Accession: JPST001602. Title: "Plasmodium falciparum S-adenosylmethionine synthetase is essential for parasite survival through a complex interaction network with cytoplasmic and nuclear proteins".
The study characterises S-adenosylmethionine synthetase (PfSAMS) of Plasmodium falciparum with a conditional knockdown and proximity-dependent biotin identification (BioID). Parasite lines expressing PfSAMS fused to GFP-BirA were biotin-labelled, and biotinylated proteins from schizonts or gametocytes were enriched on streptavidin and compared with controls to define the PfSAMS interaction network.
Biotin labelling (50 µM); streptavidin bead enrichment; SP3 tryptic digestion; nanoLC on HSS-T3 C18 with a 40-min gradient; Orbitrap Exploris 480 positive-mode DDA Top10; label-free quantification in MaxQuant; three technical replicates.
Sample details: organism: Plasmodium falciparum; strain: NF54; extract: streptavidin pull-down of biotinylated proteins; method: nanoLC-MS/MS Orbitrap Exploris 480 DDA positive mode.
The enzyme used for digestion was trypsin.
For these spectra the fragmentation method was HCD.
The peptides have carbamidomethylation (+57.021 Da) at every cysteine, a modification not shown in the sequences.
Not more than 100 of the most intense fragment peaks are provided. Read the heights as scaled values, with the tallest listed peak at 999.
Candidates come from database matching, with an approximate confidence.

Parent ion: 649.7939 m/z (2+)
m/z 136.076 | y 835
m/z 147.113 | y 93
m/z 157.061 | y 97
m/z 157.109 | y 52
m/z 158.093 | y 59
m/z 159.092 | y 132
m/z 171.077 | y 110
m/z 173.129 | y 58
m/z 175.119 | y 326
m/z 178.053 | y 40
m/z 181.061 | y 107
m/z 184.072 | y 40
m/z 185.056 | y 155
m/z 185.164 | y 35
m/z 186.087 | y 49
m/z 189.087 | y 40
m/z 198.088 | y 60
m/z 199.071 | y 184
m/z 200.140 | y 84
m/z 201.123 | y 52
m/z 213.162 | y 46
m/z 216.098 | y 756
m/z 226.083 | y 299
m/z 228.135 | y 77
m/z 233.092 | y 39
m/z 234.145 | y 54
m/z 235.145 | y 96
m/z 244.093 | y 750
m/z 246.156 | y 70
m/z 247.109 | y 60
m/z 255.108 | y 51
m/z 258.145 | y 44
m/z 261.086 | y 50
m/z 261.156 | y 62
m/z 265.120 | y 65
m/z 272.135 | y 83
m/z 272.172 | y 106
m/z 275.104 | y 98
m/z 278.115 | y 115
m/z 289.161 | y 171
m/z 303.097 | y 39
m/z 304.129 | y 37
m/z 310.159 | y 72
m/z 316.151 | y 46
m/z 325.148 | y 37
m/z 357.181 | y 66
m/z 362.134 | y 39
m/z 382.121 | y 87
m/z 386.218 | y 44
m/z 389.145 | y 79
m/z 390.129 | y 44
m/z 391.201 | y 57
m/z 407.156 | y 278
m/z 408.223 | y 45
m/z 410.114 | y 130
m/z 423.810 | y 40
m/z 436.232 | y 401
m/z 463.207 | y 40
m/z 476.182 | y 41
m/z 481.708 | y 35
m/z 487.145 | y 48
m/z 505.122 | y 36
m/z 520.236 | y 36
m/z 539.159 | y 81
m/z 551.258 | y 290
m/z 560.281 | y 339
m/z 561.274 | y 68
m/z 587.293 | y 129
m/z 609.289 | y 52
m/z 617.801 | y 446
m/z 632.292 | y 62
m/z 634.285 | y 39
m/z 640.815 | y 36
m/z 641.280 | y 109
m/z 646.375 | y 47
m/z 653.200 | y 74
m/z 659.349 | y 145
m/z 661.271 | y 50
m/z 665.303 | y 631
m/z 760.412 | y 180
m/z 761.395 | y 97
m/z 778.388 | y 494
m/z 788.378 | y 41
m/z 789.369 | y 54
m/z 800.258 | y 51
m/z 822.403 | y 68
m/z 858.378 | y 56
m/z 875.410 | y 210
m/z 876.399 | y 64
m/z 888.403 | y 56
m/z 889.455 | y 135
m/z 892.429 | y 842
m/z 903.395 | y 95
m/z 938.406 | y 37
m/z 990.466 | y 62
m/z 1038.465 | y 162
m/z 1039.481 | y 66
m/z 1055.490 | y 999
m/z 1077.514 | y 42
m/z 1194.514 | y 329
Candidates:
1) NEYNLNDFNR (confidence 99%)
Formula: C55H79N17O20 | Calculated mass: 1297.5687 Da | Mass error: +3.5 ppm | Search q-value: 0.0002 | Residues whose order the peaks leave open: N1-E2
Peak annotations: {"y8": 1055.490, "y7": 892.429, "Imm-Y": 136.076, "a2": 216.098, "b2": 244.093, "y5": 665.303, "y6": 778.388, "y3": 436.232, "y1": 175.119, "b2-H2O": 226.083, "y4": 551.258, "b3": 407.156, "y7-NH3": 875.410, "y2": 289.161, "y8-NH3": 1038.465, "internal YN": 278.115, "p-NH3 2+": 641.280, "internal NL-CO": 200.140, "y2-NH3": 272.135, "b3-H2O": 389.145, "internal NL": 228.135, "y1-NH3": 158.093, "internal YNL": 391.201, "y1-H2O": 157.109, "b3-NH3": 390.129, "b5": 634.285}